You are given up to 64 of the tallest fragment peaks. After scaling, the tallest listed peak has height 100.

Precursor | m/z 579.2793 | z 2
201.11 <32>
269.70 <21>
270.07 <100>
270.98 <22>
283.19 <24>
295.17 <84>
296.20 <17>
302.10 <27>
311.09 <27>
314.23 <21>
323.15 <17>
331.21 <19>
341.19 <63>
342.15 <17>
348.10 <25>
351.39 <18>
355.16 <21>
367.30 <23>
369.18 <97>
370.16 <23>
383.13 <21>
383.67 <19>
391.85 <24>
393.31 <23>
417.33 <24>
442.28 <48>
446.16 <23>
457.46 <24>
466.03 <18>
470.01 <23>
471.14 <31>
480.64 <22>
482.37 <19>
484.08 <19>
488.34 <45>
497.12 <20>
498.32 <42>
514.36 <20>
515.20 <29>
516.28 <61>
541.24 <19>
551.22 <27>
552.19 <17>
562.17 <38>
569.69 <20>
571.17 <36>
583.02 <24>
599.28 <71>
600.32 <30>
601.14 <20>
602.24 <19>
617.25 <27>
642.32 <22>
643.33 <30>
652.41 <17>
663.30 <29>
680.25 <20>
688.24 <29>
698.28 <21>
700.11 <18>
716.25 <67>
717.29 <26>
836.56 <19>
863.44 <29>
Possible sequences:
* EAFPGDVFYL	very strong, 98%
Mods: none; Formula: C57H76N10O16; Error: -0.0 ppm; Backbone bonds with an ion: 5 of 9; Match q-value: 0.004; Order taken from the database: E1-A2, P4-D6, Y9-L10
Fragment assignments: b2 201.11, y2 295.17, b3 348.10, y3 442.28, y4 541.24, b6-18 599.28, b6-18 iso1 600.32, b6 617.25, b7 716.25, b7 iso1 717.29, b8 863.44

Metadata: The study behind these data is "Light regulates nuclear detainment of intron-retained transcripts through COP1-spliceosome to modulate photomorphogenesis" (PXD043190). This one is from Arabidopsis thaliana. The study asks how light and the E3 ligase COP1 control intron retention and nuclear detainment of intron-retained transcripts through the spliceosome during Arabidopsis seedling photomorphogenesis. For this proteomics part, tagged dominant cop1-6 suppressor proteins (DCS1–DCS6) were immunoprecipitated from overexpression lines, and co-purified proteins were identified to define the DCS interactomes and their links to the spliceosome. Recorded for this sample: genotype: DCS5 overexpression (YFP tag); treatment: immunoprecipitation bait DCS5 (YFP tag). Digestion protease: trypsin. Fragmentation was carried out by HCD, with Orbitrap Fusion as the instrument. Fragment m/z values are accurate only to about 0.5.